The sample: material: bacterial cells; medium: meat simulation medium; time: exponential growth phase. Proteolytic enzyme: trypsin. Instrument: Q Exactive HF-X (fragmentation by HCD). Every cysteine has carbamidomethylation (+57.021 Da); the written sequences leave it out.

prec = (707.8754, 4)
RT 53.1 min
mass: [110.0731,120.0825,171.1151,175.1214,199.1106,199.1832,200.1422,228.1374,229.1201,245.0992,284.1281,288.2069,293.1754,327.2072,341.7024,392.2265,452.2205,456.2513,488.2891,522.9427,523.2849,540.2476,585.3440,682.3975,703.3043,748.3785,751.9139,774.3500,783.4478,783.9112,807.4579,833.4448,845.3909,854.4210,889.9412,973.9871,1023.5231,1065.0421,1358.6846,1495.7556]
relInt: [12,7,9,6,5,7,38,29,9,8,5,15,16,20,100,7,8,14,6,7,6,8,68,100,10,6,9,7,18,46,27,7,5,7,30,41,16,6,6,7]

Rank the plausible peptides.
* VSDTHYAATWLLHPDAPAVTPPAEIR - secure, 99%

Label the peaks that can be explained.
110.0731 immonium H, 171.1151 internal AV, 175.1214 y(1), 199.1106 internal TP, 284.1281 b(3)-H2O, 288.2069 y(2), 293.1754 y(5)++, 341.7024 y(6)++, 392.2265 y(7)++, 452.2205 internal PDAPA, 488.2891 y(4), 540.2476 b(5), 585.3440 y(5), 682.3975 y(6), 748.3785 b(13)++, 774.3500 b(7), 783.4478 y(7), 845.3909 b(8), 854.4210 b(15)++, 889.9412 b(16)++, 973.9871 b(18)++, 1023.5231 b(19)++, 1065.0421 b(20)-H2O++, 1358.6846 b(12), 1495.7556 b(13)

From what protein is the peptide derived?
ABC transporter ATP-binding protein (MX635_07700, A0AAW8RDT0, Carnobacterium divergens), residues 309 to 334 (other genes whose proteins hold it: 1).